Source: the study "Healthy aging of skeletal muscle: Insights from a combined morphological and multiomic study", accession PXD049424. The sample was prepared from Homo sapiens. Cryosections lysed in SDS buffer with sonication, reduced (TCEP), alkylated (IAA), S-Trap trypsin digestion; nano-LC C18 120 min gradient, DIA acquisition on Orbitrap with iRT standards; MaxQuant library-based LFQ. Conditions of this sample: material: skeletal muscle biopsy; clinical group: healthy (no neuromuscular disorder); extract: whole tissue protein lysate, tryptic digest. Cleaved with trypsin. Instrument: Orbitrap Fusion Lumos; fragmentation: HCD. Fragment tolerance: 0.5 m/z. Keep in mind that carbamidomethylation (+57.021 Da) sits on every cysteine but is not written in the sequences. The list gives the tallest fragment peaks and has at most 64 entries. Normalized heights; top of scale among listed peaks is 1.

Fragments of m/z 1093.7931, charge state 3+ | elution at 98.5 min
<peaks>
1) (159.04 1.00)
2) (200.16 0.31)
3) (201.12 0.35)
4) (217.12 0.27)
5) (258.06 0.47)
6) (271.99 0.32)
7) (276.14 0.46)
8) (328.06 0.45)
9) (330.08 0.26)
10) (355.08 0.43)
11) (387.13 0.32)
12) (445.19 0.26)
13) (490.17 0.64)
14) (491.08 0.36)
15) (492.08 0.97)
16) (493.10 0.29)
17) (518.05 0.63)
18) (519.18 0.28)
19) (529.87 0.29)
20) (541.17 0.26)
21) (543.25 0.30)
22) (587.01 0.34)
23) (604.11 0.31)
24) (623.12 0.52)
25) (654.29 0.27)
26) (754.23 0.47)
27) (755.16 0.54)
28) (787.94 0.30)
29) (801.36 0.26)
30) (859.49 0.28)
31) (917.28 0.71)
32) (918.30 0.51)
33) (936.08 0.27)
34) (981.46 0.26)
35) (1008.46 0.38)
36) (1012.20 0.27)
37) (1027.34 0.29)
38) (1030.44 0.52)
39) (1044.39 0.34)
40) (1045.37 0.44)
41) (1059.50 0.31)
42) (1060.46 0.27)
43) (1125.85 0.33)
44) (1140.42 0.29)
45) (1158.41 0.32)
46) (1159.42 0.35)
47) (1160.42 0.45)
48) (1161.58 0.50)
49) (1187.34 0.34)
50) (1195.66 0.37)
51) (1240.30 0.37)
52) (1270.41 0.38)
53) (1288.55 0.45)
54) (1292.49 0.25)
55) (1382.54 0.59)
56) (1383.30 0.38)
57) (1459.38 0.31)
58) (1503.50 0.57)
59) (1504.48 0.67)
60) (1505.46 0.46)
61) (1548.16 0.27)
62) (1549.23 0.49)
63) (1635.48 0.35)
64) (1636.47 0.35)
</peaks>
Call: AQQYYFDAAEAEAWMSEQELYMMSEEK picked at isotope +1 (moderate, 75%) or AQQYYFDAAEAEAWMSEQ[Deamidated]ELYMMSEEK (very low, 15%)
A deamidated peptide is hard to tell from a heavier isotope of the unmodified one.
Species: Homo sapiens
Peak annotations (top candidate): W immonium 159.04 | b2 200.16 | y2 276.14 | b3 328.06 | y4 492.08 | y4 13C 493.10 | b9 2+ 529.87 | y5 623.12 | b5 654.29 | y6 754.23 | b6 801.36 | y7 917.28 | y7 13C 918.30 | y8-H2O 1012.20 | y8 1030.44 | y9 1159.42 | b10 1187.34 | y12 1503.50